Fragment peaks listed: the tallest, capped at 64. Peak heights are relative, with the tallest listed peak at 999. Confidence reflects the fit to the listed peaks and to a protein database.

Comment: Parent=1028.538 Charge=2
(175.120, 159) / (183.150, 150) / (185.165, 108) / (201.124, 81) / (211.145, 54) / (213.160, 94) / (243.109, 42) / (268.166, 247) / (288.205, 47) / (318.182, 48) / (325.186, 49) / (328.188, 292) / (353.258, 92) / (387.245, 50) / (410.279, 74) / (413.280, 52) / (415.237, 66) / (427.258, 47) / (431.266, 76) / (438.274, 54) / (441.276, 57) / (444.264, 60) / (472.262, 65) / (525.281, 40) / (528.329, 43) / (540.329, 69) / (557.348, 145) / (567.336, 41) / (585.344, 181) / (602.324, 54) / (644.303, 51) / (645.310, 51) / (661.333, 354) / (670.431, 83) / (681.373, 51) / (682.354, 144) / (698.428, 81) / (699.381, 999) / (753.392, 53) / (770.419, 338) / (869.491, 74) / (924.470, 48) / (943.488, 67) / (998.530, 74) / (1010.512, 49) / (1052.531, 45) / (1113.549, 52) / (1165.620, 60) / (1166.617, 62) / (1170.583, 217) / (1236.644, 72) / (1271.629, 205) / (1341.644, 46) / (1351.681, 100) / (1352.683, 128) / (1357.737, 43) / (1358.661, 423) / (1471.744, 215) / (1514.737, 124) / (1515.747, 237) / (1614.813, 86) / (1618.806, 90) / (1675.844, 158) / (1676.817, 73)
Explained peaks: 183.150 -> internal PL-CO, 201.124 -> internal LS, 211.145 -> internal PL, 268.166 -> b3+, 318.182 -> internal LGF, 325.186 -> internal GPLG, 410.279 -> a5+, 415.237 -> internal PLGF, 431.266 -> y4+, 438.274 -> b5+, 557.348 -> a6+, 567.336 -> b6-H2O+, 585.344 -> b6+, 602.324 -> y6+, 670.431 -> a7+, 682.354 -> y7-NH3+, 698.428 -> b7+, 699.381 -> y7+, 753.392 -> y8-NH3+, 770.419 -> y8+, 869.491 -> y9+, 943.488 -> y19++, 998.530 -> y10+, 1113.549 -> y11+, 1170.583 -> y12+, 1271.629 -> y13+, 1341.644 -> y14-NH3+, 1358.661 -> y14+, 1471.744 -> y15+, 1618.806 -> y16+, 1675.844 -> y17+
Putative peptide: LGPLGFLSTGDEVAPGNNGLK (almost certain)
Mods: none
Formula: C91H146N24O30
Matched intensity: 61%
Bonds covered: 15 of 20
Source protein: Carboxylic ester hydrolase (Bmcce-7, E1CGA6)
Position in protein: 154-174
Species: Bombyx mori
Measured neutral mass: 2055.061 Da
Order not shown by the fragments: L1-G2, G16-N17, N18-K21

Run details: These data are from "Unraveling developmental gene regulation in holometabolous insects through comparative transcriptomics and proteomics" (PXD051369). This one is from Bombyx mori. Conditions of this sample: material: whole animal; time: pupa, day 3 post-pupation; stage: pupa. The enzyme used for digestion was trypsin. For these measurements the instrument was Orbitrap Exploris 480 and fragmentation was done by HCD.